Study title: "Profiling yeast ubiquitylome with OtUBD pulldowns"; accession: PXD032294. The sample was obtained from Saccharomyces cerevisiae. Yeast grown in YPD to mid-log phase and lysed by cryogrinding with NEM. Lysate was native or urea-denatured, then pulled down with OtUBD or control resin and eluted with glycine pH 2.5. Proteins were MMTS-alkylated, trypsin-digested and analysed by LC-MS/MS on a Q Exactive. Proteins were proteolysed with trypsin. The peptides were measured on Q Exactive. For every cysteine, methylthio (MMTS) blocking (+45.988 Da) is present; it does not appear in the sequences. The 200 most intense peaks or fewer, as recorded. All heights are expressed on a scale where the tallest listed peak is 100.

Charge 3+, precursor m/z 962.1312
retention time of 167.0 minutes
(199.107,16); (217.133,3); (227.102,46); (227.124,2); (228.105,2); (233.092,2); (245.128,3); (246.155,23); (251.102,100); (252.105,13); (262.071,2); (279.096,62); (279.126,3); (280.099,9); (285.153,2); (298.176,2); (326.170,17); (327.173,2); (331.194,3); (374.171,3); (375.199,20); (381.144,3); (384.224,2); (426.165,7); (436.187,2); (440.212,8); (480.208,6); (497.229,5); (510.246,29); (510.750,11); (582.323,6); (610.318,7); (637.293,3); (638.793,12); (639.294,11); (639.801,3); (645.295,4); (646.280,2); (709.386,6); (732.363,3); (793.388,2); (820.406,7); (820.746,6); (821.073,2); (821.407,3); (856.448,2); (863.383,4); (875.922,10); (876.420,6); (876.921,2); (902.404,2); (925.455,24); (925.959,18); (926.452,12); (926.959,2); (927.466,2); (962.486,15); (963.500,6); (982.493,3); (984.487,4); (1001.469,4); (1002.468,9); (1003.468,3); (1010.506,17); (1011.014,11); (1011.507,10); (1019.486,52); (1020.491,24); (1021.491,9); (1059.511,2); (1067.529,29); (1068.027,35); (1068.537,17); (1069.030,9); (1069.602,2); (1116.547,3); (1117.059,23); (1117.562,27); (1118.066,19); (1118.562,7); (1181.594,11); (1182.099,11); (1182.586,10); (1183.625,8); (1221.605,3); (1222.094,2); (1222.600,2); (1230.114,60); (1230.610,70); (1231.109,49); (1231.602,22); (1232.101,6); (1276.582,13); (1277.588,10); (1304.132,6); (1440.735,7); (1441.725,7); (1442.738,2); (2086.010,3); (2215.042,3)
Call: DYFPEVNGIVFLVDAADPERFDEAR
Confidence: firm
Share of listed intensity explained: 87% | Taxon: Saccharomyces cerevisiae | Precursor neutral mass: 2883.372 Da | Residues whose order the peaks leave open: D1-Y2, G8-I9, F11-D14, A15-D17, P18-E19, F21-D22, A24-R25
Identified fragments: 251.102 (a2); 1230.610 (y22^2 13C); 279.096 (b2); 1230.114 (y22^2); 1019.486 (y8); 1231.109 (y22^2 13C2); 227.102 (internal PE); 1068.027 (y19^2 13C); 1067.529 (y19^2); 510.246 (y8^2); 1117.562 (y20^2 13C); 1020.491 (y8 13C); 925.455 (y16^2); 246.155 (y2); 1117.059 (y20^2); 1231.602 (y22^2 13C3); 375.199 (y3); 1118.066 (y20^2 13C2); 925.959 (y16^2 13C); 1010.506 (y18^2); 326.170 (internal PEV); 1068.537 (y19^2 13C2); 199.107 (internal PE-CO); 1276.582 (y11); 252.105 (a2 13C); 638.793 (y11^2); 926.452 (y16^2 13C2); 1182.099 (y21^2 13C); 639.294 (y11^2 13C); 1011.014 (y18^2 13C); 510.750 (y8^2 13C); 1181.594 (y21^2); 1011.507 (y18^2 13C2); 1277.588 (y11 13C); 875.922 (y15^2); 1021.491 (y8 13C2); 1002.468 (y8-NH3); 280.099 (b2 13C); 440.212 (internal PEVN); 1118.562 (y20^2 13C3); 426.165 (b3); 820.406 (y22^3); 610.318 (internal PEVNGI); 820.746 (y22^3 13C); 876.420 (y15^2 13C); 1001.469 (y8-H2O); 645.295 (internal PERFD); 637.293 (y5); 217.133 (internal FP-CO); 374.171 (internal FPE); 245.128 (internal FP); 1221.605 (y22-NH3^2); 821.407 (y22^3 13C3); 639.801 (y11^2 13C2); 1003.468 (y8-NH3 13C); 821.073 (y22^3 13C2); 285.153 (internal NGI); 228.105 (internal PE 13C); 926.959 (y16^2 13C3); 384.224 (internal VNGI); 327.173 (internal PEV 13C); 876.921 (y15^2 13C2); 793.388 (y6)